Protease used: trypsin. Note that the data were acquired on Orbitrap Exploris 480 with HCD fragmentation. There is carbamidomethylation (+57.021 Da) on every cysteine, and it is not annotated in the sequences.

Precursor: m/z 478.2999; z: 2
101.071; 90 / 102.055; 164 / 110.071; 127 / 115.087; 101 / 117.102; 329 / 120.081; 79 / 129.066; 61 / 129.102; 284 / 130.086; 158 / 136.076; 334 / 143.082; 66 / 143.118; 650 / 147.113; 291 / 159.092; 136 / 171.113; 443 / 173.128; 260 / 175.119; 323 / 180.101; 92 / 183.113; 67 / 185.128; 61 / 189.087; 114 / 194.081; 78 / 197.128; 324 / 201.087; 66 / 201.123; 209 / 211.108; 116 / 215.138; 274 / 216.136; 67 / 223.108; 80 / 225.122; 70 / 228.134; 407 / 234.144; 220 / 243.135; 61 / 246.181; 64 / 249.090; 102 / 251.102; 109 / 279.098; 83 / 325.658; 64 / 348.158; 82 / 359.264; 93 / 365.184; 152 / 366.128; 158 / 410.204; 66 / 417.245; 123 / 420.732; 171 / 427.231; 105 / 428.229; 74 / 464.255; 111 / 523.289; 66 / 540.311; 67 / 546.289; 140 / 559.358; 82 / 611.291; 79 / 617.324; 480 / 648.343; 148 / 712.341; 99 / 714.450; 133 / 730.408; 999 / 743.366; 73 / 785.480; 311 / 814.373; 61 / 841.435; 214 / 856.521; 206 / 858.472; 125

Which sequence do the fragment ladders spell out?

Taking the precursor at m/z 478.2999 with its charge of 2+, we get a neutral mass of 954.585 Da.

y series | from C-terminus | start H2O + H+ (19.018):
y1 147.113: +128.095 = K
y2 246.181: +99.068 = V
y3 359.264: +113.083 = L/I
y ion 714.450: +355.186 = a gap of unknown composition
y ion 856.521: +142.071 = maybe A + A
From the last y ion up to MH+: 99.07 = V

From these steps alone: V[142.071][355.186]LVK. I and L are not distinguished.

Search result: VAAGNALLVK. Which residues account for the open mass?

AA accounts for the 142.071 gap (calc. 142.074).
GNAL accounts for the 355.186 gap (calc. 355.186).
Total: 954.586 Da calculated, 954.585 Da from the precursor.

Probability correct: 99%
Explained peaks: 129.102: y1-H2O, 130.086: y1-NH3, 143.118: a2, 147.113: y1, 171.113: b2, 246.181: y2, 359.264: y3, 714.450: y7, 856.521: y9
Probably mixed in: VQLAEIER (2+, m/z 479.27): 175.119: y1, 228.134: b2, 417.245: y3, 546.289: y4, 617.324: y5, 730.408: y6, 858.472: y7